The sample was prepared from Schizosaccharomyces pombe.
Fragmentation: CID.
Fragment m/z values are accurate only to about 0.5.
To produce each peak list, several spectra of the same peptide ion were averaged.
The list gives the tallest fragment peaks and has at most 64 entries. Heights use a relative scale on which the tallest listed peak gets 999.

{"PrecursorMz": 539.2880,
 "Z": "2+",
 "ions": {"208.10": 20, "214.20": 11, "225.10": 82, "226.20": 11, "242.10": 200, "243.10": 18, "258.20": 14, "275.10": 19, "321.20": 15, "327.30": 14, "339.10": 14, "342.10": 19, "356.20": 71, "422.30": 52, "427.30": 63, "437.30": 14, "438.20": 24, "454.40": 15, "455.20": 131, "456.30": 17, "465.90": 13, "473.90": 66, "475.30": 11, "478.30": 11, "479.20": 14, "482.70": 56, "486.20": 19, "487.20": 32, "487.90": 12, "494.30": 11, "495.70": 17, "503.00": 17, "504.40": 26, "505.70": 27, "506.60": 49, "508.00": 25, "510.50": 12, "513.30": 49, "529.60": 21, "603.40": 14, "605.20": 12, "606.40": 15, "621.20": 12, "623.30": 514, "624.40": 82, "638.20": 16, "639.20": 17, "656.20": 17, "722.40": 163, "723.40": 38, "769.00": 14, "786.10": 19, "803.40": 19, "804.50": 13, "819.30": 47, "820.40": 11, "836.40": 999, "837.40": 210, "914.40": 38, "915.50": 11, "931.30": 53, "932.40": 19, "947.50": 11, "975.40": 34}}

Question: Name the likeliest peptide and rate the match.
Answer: LQNVSNFQK
How sure: very high, 99%
Competing matches: none

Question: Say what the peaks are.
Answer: 836.40 [y7+], 623.30 [y5+], 837.40 [y7+ isotope], 242.10 [b2+], 722.40 [y6+], 455.20 [b4+], 624.40 [y5+ isotope], 225.10 [b2-NH3+], 356.20 [b3+], 427.30 [a4+], 482.70 [y8++], 931.30 [b8+], 422.30 [y3+], 819.30 [y7-NH3+], 914.40 [b8-NH3+], 723.40 [y6+ isotope], 438.20 [b4-NH3+], 932.40 [b8+ isotope], 456.30 [b4+ isotope], 915.50 [b8-NH3+ isotope], 820.40 [y7-NH3+ isotope]

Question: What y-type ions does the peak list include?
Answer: y3, y5, y6, y7 and y8.

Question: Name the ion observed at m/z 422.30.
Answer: mz=422.30; ion=y3+; description=the last 3 residues (FQK), charge 1+